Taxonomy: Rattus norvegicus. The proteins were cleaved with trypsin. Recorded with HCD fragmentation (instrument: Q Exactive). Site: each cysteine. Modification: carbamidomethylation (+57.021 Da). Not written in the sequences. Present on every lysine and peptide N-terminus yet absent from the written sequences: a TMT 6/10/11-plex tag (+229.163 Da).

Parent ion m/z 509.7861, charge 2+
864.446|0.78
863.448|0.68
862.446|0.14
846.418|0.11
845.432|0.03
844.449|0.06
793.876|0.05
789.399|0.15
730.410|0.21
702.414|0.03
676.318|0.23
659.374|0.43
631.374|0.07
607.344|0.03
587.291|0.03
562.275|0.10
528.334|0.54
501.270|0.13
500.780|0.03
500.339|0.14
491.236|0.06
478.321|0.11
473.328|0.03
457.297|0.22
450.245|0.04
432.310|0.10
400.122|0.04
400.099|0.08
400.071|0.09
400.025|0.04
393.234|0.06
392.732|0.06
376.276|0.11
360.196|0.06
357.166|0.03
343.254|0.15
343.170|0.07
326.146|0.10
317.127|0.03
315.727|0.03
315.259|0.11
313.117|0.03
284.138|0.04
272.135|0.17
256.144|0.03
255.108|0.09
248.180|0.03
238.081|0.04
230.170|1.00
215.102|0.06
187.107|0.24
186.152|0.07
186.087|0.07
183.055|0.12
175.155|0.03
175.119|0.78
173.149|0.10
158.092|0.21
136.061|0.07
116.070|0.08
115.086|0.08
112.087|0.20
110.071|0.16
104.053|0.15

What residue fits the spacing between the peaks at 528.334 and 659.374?
The separation is 131.040, consistent with methionine (M) at residue mass 131.040.

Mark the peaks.
- 175.12: y1+ +R
- 360.20: y3+ +AN
- 491.24: y4+ +M
- 562.28: y5+ +A
- 676.32: y6+ +N
- 343.25: b1+ +L
- 457.30: b2+ +N
- 528.33: b3+ +A
- 659.37: b4+ +M
- 730.41: b5+ +A
- 844.45: b6+ +N
- 158.09: y1-NH3+
- 272.14: y2-NH3+
- 343.17: y3-NH3+
- 315.26: a1+
- 500.34: a3+
- 631.37: a4+
- 702.41: a5+
- 500.78: prec-H2O++
- 501.27: prec-NH3++
- 186.09: internal NA
- 317.13: internal NAM
- 104.05: imm M
- 112.09: imm R-NH3
- 230.17: whole tag

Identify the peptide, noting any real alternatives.
LNAMANR [99%]

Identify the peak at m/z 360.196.
m/z 360.196 is due to y3+, that is, the last 3 residues (ANR), charge 1+.